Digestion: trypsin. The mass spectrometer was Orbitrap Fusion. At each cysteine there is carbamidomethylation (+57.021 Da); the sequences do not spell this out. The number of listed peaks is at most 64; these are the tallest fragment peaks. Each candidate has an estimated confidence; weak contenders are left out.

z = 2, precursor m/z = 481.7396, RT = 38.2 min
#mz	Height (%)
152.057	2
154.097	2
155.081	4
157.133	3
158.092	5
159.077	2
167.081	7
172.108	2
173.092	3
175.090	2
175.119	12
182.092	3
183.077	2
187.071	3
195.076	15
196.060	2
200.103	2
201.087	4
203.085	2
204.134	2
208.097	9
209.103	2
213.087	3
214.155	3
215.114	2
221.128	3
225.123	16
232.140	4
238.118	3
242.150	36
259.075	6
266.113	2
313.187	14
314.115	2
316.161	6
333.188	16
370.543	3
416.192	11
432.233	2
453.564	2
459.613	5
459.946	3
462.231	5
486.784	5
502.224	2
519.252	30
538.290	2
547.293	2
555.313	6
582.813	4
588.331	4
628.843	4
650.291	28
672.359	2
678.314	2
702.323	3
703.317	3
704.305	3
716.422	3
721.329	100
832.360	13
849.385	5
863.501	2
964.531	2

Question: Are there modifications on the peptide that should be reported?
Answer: No, none.

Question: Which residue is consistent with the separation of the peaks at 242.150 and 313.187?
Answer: They sit 71.037 apart, and that matches alanine (A) (residue mass 71.037).

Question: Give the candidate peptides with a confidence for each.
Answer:
1. LQAMGETGR [99%]

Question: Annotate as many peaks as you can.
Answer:
721.329,y7
242.150,b2
519.252,y5
650.291,y6
333.188,y3
225.123,b2-NH3
313.187,b3
832.360,y8-NH3
175.119,y1
416.192,y8-H2O^2+
316.161,y3-NH3
849.385,y8
158.092,y1-NH3
462.231,y4
232.140,y2
704.305,y7-NH3
187.071,int. GE
703.317,y7-H2O
214.155,a2
200.103,int. QA
502.224,y5-NH3
215.114,y2-NH3
172.108,int. QA-CO
159.077,int. TG
175.090,int. AM-CO
203.085,int. AM